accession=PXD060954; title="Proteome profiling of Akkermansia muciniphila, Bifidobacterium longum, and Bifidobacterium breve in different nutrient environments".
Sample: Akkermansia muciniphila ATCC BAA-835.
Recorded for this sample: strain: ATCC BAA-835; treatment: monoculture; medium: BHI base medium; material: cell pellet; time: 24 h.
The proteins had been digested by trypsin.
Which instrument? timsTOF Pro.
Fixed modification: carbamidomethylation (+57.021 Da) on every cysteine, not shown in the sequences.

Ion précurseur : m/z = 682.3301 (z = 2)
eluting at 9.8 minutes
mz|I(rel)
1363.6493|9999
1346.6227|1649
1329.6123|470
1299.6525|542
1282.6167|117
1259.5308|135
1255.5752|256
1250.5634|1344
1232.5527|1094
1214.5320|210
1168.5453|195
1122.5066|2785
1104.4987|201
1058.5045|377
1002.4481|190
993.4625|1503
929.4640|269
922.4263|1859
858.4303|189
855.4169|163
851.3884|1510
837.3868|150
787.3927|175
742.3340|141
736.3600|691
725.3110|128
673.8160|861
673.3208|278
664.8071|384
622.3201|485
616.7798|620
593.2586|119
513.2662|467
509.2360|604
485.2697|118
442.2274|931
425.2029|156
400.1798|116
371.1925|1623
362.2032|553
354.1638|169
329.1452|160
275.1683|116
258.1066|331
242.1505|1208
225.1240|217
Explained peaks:
y3+: 275.1683
y4+: 362.2032
y5+: 509.2360
y6+: 622.3201
y7+: 736.3600
y8+: 851.3884
y9+: 922.4263
y10+: 993.4625
y11+: 1122.5066
y12+: 1250.5634
b2+: 242.1505
b3+: 371.1925
b4+: 442.2274
b5+: 513.2662
b7+: 742.3340
b8+: 855.4169
b9+: 1002.4481
y8-CH4SO+: 787.3927
y9-CH4SO+: 858.4303
y10-CH4SO+: 929.4640
y11-CH4SO+: 1058.5045
y11-H2O+: 1104.4987
y12-H2O+: 1232.5527
y12-H2O++: 616.7798
b2-NH3+: 225.1240
b3-NH3+: 354.1638
b4-NH3+: 425.2029
b7-NH3+: 725.3110
a5+: 485.2697
prec-H2O++: 673.3208
prec-NH3++: 673.8160
prec+: 1363.6493
int. QE: 258.1066
int. QEA: 329.1452
int. QEAA: 400.1798
Match: LQEAADNLM(+15.99)SAGK, 99%
Modifications: oxidation on M9; Error: +0.5 ppm; Protein match: Fructose-bisphosphate aldolase (Amuc_0721, B2UQ23); Location: 325-337; Taxon: Akkermansia muciniphila; Precursor neutral mass: 1362.646 Da